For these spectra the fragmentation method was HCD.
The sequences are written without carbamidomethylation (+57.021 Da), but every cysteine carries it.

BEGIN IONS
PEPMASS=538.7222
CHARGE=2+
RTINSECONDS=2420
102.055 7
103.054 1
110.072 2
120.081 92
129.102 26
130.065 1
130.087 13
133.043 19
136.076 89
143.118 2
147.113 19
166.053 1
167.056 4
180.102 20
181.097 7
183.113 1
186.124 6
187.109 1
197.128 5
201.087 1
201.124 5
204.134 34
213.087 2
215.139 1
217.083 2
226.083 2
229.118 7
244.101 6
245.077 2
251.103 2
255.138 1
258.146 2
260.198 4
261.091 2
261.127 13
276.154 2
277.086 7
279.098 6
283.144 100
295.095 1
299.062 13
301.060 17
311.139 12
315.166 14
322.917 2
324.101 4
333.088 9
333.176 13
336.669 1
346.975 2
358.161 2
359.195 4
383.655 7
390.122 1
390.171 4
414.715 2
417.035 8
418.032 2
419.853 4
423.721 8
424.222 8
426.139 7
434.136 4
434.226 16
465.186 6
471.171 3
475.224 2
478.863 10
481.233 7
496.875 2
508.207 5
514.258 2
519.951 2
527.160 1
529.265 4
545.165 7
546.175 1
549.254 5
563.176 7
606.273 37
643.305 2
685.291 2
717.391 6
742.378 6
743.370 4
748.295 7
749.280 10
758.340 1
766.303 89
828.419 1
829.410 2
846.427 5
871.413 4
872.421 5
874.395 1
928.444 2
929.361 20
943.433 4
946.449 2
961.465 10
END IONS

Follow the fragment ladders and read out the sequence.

For the precursor at m/z 538.7222 in charge state 2+, the neutral mass is 1075.430 Da.

y ions read from the C-terminal end; the starting point is water plus a proton (19.018):
y1 147.113: +128.095 = K
y2 204.134: +57.021 = G
y3 333.176: +129.042 = E
y4 434.226: +101.050 = T
y5 549.254: +115.028 = D
y6 606.273: +57.019 = G
y7 766.303: +160.030 = C(+57.02)
y8 929.361: +163.058 = Y
From the final y ion to the full peptide (MH+): 147.08 = F

b-ion series, N-terminus onward, starting at 1.007 (a proton):
b2 311.139: +310.132 = a gap that may be F + Y (this step gives no order)
b3 471.171: +160.032 = C(+57.02)

Peptide matched to the spectrum: FYCGDTEGK, computed mass 1075.428 Da.

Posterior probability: 0.99
Peak labels: 147.113 -> y1 | 204.134 -> y2 | 333.176 -> y3 | 434.226 -> y4 | 549.254 -> y5 | 606.273 -> y6 | 766.303 -> y7 | 383.655 -> y7^2 | 929.361 -> y8 | 465.186 -> y8^2 | 311.139 -> b2 | 471.171 -> b3 | 129.102 -> y1-H2O | 130.087 -> y1-NH3 | 186.124 -> y2-H2O | 187.109 -> y2-NH3 | 315.166 -> y3-H2O | 748.295 -> y7-H2O | 749.280 -> y7-NH3 | 283.144 -> a2 | 217.083 -> int DT | 324.101 -> int YC | 333.088 -> int CGD | 434.136 -> int CGDT | 102.055 -> imm E | 120.081 -> imm F | 133.043 -> imm C(cam) | 136.076 -> imm Y